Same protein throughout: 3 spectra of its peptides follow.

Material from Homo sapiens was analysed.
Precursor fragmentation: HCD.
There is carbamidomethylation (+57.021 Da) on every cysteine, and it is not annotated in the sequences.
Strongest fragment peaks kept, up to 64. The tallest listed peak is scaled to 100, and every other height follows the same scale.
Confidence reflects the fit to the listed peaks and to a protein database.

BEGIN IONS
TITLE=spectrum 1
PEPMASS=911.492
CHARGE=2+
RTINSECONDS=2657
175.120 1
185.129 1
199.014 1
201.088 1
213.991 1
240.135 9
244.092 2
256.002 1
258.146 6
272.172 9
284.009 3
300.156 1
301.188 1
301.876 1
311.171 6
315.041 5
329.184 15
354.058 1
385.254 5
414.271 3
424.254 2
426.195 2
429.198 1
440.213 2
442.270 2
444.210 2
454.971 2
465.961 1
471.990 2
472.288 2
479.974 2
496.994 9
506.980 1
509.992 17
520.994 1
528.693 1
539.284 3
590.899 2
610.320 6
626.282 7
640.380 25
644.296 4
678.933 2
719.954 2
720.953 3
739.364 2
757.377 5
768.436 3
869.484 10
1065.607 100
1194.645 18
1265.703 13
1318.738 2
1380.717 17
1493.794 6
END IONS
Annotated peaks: y1 +R at 175.120, y2 +P at 272.172, y3 +L at 385.254, y4 +S at 472.288, y6 +PA at 640.380, y7 +Q at 768.436, y8 +T at 869.484, y10 +PV at 1065.607, y11 +E at 1194.645, y12 +A at 1265.703, y13 +D at 1380.717, y14 +L at 1493.794, b3 +GSI at 258.146, b4 +A at 329.184, b5 +L at 442.270, b8 +DAE at 757.377, b3-H2O at 240.135, b4-H2O at 311.171, b5-H2O at 424.254, b6-H2O at 539.284, b7-H2O at 610.320, b8-H2O at 739.364, a4 at 301.188, a5 at 414.271, internal IA at 185.129, internal AE at 201.088, internal ALD at 300.156, internal LDAE at 429.198
Call: GSIALDAEPVTQPASLPR
Confidence: almost certain
Competing matches: none found

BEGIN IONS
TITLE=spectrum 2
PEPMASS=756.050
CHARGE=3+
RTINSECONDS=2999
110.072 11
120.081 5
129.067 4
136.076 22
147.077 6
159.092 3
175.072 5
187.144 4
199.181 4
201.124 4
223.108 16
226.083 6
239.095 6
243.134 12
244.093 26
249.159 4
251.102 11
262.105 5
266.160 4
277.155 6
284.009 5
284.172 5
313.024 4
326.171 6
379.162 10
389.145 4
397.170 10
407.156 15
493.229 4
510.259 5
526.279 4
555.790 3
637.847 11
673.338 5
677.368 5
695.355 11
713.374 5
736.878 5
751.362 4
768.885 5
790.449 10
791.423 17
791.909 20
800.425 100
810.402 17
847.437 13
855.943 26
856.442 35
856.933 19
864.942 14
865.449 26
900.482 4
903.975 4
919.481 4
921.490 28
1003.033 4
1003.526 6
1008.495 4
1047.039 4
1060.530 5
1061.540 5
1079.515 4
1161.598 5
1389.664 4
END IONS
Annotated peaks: y2 +HK at 284.172, y4 +NQ at 526.279, y5 +F at 673.338, y6 +H at 810.402, y8 +HI at 1060.530, y9 +T at 1161.598, y10^2 +L at 637.847, y11^2 +D at 695.355, y13^2 +PL at 800.425, y14^2 +E at 864.942, y15^2 +L at 921.490, y16^2 +Y at 1003.033, b2 +SS at 175.072, b3 +S at 262.105, y2-H2O at 266.160, y13-H2O^2 at 791.423, y13-NH3^2 at 791.909, y14-H2O^2 at 855.943, y14-NH3^2 at 856.442, b3-H2O at 244.093, b4-H2O at 407.156, a2 at 147.077, internal SY-CO at 223.108, internal LE at 243.134, internal YL-CO at 249.159, internal SY at 251.102, internal YL at 277.155, internal PLD at 326.171, internal SYLE at 493.229, internal PLDLTH at 677.368, H immonium at 110.072, F immonium at 120.081, Y immonium at 136.076, y14^2 13C at 865.449, y16^2 13C at 1003.526, y8 13C at 1061.540
Call: SSSYLEPLDLTHIHFNQHK
Confidence: almost certain
Competing matches: none found

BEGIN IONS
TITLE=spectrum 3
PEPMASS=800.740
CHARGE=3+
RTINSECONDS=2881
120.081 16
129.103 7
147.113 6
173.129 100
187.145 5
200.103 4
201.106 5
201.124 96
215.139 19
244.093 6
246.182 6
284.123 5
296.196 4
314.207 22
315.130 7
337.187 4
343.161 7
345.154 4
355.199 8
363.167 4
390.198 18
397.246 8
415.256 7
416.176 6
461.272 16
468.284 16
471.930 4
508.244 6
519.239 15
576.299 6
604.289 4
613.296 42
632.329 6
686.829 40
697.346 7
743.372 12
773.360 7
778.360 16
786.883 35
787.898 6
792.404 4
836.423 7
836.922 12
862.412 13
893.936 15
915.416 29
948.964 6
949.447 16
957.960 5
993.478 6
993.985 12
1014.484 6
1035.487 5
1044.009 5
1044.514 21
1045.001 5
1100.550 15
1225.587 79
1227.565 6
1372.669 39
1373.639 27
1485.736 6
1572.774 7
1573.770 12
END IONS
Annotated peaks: y1 +K at 147.113, y2 +V at 246.182, y4 +SQ at 461.272, y5 +D at 576.299, y7 +SD at 778.360, y8 +H at 915.416, y9 +V at 1014.484, y11 +PN at 1225.587, y11^2 at 613.296, y12^2 +F at 686.829, y13 +I at 1485.736, y13^2 at 743.372, y14 +S at 1572.774, y14^2 at 786.883, y15^2 +V at 836.423, y16^2 +D at 893.936, y17^2 +Q at 957.960, y18^2 +A at 993.478, y19^2 +T at 1044.009, y20^2 +L at 1100.550, b2 +TV at 201.124, b3 +L at 314.207, b4 +T at 415.256, y1-H2O at 129.103, y11-H2O^2 at 604.289, y17-H2O^2 at 948.964, y17-NH3^2 at 949.447, y19-NH3^2 at 1035.487, b3-H2O at 296.196, b4-H2O at 397.246, b5-H2O at 468.284, a2 at 173.129, internal LT-CO at 187.145, internal AQ at 200.103, internal LT at 215.139, internal QD at 244.093, internal AQD at 315.130, internal QDV at 343.161, internal TAQD at 416.176, F immonium at 120.081, y15^2 13C at 836.922, y18^2 13C at 993.985, y14 13C at 1573.770
Call: TVLTAQDVSIFPNVHSDDSQVK
Confidence: almost certain
Competing matches: none found

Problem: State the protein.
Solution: WD repeat and coiled-coil-containing protein (WDCP, Q9H6R7).

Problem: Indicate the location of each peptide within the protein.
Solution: TVLTAQDVSIFPNVHSDDSQVK (129-150), SSSYLEPLDLTHIHFNQHK (276-294), GSIALDAEPVTQPASLPR (509-526).

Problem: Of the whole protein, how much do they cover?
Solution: Residue count: 59 covered of 721 total (8%).